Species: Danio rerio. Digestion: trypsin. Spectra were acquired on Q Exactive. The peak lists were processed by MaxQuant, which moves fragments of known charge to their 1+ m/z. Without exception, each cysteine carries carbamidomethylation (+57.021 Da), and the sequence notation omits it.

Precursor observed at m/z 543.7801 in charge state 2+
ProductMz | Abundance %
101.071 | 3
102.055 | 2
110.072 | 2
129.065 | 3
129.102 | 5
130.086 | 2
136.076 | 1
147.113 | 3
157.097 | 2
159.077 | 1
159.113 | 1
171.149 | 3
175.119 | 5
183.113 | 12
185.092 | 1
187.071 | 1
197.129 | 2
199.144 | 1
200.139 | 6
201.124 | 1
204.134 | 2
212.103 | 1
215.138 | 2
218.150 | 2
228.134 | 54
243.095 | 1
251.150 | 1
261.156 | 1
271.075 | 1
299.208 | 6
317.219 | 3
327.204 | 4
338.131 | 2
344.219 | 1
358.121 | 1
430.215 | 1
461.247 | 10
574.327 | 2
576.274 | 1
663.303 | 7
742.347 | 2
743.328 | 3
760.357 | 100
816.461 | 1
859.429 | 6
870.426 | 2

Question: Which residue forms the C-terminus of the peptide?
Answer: That is arginine (R).

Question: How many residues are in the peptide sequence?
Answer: 11 residues long.

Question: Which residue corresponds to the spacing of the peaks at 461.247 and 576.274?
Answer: Here the gap is 115.027, a match for aspartate (D) with its residue mass of 115.027.

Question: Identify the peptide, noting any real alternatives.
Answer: GAVVPSDSQAR, probability 99%

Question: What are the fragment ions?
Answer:
101.071  a_2
129.065  b_2
157.097  PS-CO internal
171.149  VV-CO internal
175.119  y_1
185.092  PS internal
197.129  VP internal
199.144  VV internal
200.139  a_3
228.134  b_3
299.208  a_4
327.204  b_4
430.215  y_8++
461.247  y_4
576.274  y_5
663.303  y_6
742.347  y_7-H2O
743.328  y_7-NH3
760.357  y_7
859.429  y_8

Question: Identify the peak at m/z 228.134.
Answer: Ion b_3 is the peak at m/z 228.134: the first 3 residues (GAV), charge 1+.

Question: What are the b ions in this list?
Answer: b2, b3 and b4.

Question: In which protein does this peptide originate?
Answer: Single-stranded DNA-binding protein 4 (ssbp4, F1QSI6), residues 7 to 17; it is shared, with other genes numbering 1.